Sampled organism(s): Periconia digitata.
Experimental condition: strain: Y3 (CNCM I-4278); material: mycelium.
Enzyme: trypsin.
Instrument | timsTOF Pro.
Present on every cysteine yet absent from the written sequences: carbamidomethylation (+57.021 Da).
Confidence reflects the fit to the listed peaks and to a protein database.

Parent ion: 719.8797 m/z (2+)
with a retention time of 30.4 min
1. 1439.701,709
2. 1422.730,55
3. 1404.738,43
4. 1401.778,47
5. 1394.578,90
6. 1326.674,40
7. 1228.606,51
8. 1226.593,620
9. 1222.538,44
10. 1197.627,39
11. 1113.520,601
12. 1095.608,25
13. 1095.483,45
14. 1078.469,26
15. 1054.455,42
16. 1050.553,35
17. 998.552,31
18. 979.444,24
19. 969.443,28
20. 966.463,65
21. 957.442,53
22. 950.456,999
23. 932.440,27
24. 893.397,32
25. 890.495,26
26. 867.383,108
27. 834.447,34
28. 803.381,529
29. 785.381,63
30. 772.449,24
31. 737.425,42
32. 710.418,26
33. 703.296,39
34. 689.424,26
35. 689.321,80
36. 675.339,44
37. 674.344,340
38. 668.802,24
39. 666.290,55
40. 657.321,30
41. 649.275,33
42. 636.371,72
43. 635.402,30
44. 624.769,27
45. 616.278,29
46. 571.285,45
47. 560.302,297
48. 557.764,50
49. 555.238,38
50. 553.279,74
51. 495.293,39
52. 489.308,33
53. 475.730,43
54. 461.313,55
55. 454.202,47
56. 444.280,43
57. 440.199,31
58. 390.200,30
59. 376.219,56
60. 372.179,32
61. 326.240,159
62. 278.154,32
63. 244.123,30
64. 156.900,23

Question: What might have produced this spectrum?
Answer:
  LVLYFENPQSTK: 99%

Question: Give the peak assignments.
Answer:
- b3, 326.240
- internal VLY, 376.219
- a4, 461.313
- y8++, 475.730
- b4, 489.308
- y5, 560.302
- b5, 636.371
- y6-NH3, 657.321
- y6, 674.344
- y7-H2O, 785.381
- y7, 803.381
- y8-H2O, 932.440
- y8, 950.456
- y9, 1113.520
- y10, 1226.593